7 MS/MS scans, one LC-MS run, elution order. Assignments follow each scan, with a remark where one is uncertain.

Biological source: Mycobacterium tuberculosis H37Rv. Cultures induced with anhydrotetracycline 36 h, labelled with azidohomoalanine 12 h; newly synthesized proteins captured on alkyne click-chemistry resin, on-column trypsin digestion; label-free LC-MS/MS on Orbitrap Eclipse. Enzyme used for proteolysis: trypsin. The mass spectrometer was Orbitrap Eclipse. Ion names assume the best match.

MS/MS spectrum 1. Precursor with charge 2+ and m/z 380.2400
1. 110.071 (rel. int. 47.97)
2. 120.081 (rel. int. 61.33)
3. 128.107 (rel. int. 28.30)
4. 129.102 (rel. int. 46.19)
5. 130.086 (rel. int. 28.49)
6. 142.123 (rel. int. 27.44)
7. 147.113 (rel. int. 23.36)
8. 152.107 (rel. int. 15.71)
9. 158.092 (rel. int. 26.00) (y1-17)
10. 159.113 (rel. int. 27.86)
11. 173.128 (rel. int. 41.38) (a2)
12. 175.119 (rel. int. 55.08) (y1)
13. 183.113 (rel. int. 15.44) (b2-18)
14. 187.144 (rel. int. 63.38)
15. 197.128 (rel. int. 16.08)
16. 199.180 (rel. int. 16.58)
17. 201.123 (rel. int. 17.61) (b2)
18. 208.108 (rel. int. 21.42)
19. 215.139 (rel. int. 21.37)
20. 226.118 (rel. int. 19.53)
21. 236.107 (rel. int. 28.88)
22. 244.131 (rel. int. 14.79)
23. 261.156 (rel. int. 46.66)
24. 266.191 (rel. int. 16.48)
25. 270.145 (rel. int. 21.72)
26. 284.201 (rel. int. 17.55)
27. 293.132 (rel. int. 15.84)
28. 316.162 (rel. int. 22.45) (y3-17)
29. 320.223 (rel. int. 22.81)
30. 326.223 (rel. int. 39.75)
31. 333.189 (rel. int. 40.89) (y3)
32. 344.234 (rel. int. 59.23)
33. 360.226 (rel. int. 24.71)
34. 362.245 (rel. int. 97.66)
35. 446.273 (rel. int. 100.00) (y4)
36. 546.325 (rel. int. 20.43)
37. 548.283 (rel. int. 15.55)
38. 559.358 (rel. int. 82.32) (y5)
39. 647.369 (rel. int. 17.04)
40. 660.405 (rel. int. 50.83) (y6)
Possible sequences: {"VTILTGR": "95%"}
Mods: none
Precursor error: +0.5 ppm
Intensity explained: 33%
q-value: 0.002
Species: Mycobacterium tuberculosis

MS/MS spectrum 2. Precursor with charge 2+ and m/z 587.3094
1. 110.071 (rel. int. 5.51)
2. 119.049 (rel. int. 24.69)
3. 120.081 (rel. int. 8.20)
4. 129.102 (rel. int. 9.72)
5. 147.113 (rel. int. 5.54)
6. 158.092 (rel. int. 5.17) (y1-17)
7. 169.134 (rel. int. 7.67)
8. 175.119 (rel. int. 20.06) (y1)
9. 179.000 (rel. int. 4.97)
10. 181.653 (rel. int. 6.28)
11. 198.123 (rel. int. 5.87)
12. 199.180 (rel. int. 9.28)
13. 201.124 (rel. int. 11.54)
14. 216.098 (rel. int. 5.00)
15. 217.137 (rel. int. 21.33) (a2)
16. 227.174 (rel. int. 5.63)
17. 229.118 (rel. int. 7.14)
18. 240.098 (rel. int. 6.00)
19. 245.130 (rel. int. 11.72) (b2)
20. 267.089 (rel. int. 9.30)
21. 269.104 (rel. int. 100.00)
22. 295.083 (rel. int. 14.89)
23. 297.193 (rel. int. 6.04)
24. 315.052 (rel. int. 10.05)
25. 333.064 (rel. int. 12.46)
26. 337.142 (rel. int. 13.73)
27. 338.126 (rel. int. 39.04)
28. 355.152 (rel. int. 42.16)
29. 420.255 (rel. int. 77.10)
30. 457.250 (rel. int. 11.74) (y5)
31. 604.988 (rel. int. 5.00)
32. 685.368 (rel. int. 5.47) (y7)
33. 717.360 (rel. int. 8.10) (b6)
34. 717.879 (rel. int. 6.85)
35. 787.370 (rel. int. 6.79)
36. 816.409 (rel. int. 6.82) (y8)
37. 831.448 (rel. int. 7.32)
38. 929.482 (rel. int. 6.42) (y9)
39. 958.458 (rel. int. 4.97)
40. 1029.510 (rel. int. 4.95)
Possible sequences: {"LMLMVEPGAGR": "99%"}
Mods: none
Precursor error: -0.3 ppm
Intensity explained: 17%
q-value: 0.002
Species: Mycobacterium tuberculosis

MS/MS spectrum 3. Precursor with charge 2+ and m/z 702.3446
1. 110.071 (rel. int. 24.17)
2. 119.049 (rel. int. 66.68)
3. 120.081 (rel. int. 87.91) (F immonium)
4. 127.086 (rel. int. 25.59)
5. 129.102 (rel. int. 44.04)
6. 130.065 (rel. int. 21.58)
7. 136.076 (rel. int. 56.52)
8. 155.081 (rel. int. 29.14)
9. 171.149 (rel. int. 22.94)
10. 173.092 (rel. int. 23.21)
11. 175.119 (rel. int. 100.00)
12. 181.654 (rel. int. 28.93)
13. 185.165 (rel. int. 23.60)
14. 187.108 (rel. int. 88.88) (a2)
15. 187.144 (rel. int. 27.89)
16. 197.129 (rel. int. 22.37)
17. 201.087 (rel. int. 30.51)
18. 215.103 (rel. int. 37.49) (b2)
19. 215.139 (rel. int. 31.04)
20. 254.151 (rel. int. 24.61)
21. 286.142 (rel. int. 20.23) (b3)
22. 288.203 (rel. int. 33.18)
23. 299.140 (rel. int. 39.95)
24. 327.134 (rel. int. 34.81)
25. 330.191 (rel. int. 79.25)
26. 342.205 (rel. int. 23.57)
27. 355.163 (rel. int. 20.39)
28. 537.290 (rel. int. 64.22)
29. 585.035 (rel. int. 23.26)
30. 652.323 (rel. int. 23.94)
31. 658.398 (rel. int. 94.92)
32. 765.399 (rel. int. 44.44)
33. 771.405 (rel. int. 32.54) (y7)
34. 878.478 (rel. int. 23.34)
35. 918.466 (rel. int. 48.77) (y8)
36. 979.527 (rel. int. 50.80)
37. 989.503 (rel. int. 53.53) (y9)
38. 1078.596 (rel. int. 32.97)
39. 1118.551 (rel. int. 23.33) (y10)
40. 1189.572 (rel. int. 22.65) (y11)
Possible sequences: {"DVAEAFARDPEAI": "90%"}
Mods: none
Precursor error: +1.3 ppm
Intensity explained: 26%
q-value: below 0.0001
Species: Mycobacterium tuberculosis

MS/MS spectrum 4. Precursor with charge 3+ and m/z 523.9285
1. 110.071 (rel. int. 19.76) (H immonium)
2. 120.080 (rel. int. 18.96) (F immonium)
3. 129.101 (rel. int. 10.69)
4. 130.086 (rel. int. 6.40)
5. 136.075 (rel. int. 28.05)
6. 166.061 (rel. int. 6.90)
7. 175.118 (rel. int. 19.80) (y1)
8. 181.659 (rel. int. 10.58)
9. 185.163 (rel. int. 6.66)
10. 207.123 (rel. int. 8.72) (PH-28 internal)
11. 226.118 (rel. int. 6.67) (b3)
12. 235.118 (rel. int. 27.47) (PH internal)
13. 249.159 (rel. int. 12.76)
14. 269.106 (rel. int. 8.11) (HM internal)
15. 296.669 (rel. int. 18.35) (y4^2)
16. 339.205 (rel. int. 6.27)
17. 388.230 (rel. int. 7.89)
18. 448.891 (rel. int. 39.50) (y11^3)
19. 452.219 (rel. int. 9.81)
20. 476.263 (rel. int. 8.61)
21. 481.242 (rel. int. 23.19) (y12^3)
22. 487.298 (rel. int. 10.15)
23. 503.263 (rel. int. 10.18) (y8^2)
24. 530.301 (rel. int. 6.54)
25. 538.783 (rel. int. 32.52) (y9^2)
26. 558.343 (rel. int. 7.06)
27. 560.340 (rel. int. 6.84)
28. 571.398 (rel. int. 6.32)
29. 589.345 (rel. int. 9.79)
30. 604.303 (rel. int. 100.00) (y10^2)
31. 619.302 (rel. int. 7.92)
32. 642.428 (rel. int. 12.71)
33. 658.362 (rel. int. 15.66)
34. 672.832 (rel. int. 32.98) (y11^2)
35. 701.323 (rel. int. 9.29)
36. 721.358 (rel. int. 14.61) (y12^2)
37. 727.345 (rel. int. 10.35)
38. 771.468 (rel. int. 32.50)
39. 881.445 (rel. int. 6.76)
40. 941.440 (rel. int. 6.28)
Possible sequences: {"GAPHMAANLDFNRR": "99%"}
Mods: none
Precursor error: +0.4 ppm
Intensity explained: 59%
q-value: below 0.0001
Species: Mycobacterium tuberculosis

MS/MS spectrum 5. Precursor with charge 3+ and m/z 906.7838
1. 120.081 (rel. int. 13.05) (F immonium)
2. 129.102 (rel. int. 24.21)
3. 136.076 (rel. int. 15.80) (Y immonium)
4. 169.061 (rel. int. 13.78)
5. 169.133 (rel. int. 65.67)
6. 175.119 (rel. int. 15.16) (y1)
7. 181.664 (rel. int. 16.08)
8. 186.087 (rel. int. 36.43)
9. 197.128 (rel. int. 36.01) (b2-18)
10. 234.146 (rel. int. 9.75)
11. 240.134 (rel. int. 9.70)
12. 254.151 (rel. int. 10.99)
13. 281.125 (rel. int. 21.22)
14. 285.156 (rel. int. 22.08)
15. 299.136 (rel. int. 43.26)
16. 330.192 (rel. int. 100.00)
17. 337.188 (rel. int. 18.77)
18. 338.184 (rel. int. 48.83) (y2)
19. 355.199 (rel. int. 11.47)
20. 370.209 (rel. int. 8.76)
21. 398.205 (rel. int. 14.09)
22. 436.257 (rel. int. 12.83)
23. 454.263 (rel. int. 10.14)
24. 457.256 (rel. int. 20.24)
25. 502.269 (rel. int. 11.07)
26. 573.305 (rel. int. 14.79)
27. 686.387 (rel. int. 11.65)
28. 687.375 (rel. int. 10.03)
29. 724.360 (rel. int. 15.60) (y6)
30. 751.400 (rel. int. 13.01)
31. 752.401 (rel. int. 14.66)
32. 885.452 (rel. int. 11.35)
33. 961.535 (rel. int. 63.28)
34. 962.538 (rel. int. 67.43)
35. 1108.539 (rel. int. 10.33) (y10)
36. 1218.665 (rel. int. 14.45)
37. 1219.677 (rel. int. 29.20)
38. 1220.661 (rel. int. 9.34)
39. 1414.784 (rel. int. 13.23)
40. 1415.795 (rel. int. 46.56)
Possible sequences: {"LTPGDKAPAFTLPDADGNNVSLADYR": "60%"}
Further peaks fit a co-eluting peptide: NSPVPVGTVPIYQALEK/2 at m/z 906.50, with b3 299.136, b4 398.205, y6 751.400, y8 961.535, y11 1218.665

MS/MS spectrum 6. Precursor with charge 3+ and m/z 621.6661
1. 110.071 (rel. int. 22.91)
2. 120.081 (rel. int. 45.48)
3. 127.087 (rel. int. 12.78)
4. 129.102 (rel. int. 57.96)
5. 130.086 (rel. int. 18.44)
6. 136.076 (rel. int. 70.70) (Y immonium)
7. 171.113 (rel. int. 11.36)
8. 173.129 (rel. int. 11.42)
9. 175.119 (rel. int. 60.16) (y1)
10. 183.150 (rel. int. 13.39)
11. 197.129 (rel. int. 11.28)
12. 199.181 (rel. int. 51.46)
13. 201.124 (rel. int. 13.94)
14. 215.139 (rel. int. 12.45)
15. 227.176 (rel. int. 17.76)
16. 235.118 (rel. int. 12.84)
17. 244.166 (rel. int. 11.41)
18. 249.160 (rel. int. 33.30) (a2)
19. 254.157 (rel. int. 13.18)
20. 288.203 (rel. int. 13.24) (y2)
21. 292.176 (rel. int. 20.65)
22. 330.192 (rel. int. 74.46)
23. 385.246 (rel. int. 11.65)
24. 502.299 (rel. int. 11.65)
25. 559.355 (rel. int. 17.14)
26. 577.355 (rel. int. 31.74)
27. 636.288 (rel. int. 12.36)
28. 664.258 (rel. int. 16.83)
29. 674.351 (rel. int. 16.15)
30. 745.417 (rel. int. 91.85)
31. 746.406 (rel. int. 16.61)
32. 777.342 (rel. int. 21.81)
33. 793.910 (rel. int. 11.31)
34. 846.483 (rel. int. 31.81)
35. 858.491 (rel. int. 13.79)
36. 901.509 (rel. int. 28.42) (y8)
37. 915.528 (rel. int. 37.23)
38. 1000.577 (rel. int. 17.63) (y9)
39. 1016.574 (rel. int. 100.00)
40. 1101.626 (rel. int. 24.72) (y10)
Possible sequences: {"YLGGEELTVDEIKGAIR": "90%"}
Mods: none
Precursor error: -1.1 ppm
Intensity explained: 22%
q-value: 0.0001
Species: Mycobacterium tuberculosis

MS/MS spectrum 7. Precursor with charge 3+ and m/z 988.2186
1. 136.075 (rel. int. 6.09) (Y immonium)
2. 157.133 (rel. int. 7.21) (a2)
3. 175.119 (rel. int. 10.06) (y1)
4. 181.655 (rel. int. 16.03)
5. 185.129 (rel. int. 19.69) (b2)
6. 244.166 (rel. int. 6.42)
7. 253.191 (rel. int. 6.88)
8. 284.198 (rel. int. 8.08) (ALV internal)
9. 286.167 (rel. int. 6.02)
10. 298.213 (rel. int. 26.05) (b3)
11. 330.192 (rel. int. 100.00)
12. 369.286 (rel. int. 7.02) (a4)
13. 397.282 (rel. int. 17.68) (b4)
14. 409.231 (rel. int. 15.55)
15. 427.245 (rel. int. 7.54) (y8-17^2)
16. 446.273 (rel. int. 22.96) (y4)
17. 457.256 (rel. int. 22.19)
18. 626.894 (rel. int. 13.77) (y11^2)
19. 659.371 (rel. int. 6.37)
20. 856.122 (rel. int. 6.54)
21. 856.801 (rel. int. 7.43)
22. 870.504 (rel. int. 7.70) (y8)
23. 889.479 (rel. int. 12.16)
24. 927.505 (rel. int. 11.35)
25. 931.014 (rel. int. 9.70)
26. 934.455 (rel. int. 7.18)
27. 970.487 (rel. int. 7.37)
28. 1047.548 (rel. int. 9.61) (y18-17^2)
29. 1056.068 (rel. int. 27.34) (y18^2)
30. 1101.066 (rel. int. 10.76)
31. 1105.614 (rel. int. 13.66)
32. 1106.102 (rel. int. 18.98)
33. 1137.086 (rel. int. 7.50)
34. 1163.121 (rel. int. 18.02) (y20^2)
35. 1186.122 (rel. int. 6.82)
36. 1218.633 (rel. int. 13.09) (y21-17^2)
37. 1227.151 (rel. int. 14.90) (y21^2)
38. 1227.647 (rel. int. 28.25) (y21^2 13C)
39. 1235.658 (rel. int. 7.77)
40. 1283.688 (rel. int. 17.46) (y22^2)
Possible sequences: {"IALVLQDVHNVYETDLLRPVIDTVAR": "90%"}
Mods: none
Precursor error: +1.8 ppm
Intensity explained: 48%
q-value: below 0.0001
Species: Mycobacterium tuberculosis